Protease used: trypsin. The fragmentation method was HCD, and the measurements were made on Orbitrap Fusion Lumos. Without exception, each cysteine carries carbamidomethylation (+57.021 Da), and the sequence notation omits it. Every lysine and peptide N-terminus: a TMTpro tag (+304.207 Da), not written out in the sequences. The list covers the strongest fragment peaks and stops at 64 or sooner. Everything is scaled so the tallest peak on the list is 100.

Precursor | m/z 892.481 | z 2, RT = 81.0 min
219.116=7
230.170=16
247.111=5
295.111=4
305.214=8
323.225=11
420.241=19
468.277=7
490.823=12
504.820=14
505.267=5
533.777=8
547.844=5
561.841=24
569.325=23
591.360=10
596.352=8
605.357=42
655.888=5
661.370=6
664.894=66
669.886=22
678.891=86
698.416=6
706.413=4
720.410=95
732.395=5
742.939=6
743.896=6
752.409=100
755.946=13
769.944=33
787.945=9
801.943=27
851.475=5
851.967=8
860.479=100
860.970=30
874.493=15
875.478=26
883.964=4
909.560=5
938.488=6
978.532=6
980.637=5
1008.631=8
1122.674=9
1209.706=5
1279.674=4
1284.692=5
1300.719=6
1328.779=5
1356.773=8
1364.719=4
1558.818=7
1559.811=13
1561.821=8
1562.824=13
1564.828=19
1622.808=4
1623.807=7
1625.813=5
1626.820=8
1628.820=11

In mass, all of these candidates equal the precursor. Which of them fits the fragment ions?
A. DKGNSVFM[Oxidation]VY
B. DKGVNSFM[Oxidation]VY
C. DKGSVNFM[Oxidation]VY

Select B (DKGVNSFM[Oxidation]VY).

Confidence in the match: confident, 99%
Annotated peaks: 1364.719 (y9), 420.241 (b1), 909.560 (b3), 1008.631 (b4), 1122.674 (b5), 561.841 (b5++), 1209.706 (b6), 605.357 (b6++), 1356.773 (b7), 678.891 (b7++), 752.409 (b8++), 801.943 (b9++), 1300.719 (y9-CH4SO), 596.352 (b6-H2O++), 669.886 (b7-H2O++), 743.896 (b8-NH3++), 980.637 (a4), 1328.779 (a7), 860.479 (precursor-CH4SO++), 883.964 (precursor-NH3++), 305.214 (cleaved tag)